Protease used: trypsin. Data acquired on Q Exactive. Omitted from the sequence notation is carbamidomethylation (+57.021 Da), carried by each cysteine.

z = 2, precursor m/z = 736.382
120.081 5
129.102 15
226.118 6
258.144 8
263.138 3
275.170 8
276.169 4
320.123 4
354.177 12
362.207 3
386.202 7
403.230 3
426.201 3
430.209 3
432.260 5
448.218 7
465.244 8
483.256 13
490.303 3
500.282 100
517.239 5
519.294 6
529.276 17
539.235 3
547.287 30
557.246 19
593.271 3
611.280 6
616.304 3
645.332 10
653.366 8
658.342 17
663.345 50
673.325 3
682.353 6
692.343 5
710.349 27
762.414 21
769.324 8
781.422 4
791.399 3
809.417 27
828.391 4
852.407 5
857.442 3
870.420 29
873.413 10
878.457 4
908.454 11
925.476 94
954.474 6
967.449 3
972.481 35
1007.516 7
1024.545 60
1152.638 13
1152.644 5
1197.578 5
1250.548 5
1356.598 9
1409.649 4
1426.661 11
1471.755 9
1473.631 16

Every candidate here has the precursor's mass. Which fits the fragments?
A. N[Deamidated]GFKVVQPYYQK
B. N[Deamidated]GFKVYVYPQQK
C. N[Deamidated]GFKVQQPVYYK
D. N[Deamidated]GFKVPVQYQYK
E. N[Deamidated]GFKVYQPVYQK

The answer is B. How many b and y ions match? 8 for A, 14 for B, 6 for C, 6 for D and 10 for E.

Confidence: firm
What each peak is:
ion	m/z
y2	275.170
y3	403.230
y4	500.282
y5	663.345
y6	762.414
y7	925.476
y8	1024.545
y9	1152.644
b3	320.123
b4	448.218
b5	547.287
b6	710.349
b7	809.417
b8	972.481
y1-H2O	129.102
y2-NH3	258.144
y3-NH3	386.202
y4-NH3	483.256
y7-NH3	908.454
y8-NH3	1007.516
b4-H2O	430.209
b5-H2O	529.276
b6-H2O	692.343
b8-H2O	954.474
a5	519.294
a6	682.353
a7	781.422
prec	1471.755
internal PQ	226.118
internal VY	263.138
internal FK	276.169
internal PQQ	354.177
internal VYV	362.207
internal YVY	426.201
internal GFKV	432.260
internal KVYV	490.303
internal YPQQ	517.239
Imm-F	120.081